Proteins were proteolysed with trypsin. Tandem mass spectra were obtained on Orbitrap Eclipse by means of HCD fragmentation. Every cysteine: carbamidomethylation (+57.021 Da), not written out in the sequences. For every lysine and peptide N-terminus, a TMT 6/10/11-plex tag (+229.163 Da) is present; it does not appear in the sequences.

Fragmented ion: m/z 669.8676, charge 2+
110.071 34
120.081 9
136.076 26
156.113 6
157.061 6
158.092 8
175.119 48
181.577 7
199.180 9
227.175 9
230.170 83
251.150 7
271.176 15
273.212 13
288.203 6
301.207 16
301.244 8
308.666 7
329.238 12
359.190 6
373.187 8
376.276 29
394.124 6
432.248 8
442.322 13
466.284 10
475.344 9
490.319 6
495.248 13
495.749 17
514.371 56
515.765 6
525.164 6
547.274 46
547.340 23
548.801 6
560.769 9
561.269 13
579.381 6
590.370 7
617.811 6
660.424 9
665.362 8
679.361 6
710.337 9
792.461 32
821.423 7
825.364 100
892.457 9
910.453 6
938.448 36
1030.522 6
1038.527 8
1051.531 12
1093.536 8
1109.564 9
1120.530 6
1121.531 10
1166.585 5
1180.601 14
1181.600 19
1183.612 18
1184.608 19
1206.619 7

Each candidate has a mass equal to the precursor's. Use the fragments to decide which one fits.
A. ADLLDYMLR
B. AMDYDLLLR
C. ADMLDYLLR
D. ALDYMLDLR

Answer B: AMDYDLLLR.

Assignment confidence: very strong
Annotation:
- 175.119: y1+
- 288.203: y2+
- 514.371: y4+
- 792.461: y6+
- 1038.527: y8+
- 301.207: b1+
- 432.248: b2+
- 547.274: b3+
- 710.337: b4+
- 825.364: b5+
- 938.448: b6+
- 1051.531: b7+
- 158.092: y1-NH3+
- 271.176: y2-NH3+
- 273.212: a1+
- 910.453: a6+
- 199.180: int LL-CO
- 227.175: int LL
- 394.124: int DYD
- 525.164: int MDYD
- 136.076: imm Y
- 230.170: intact tag